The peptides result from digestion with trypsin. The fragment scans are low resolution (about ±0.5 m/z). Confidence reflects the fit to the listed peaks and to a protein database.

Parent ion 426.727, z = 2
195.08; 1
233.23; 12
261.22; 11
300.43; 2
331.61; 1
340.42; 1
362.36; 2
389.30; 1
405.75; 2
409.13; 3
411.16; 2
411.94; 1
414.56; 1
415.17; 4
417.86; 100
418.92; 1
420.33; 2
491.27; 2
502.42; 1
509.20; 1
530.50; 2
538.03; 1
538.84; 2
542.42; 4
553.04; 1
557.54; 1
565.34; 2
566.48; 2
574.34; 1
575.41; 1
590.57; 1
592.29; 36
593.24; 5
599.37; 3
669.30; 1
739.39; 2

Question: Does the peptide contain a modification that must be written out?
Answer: None.

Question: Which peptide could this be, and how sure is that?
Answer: LFTETNK (0.98)

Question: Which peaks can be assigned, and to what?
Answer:
m/z 233.23: a2
m/z 261.22: y2 or b2
m/z 417.86: prec-18^2+
m/z 592.29: y5
m/z 593.24: y5 isotope

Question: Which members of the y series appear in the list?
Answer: y5.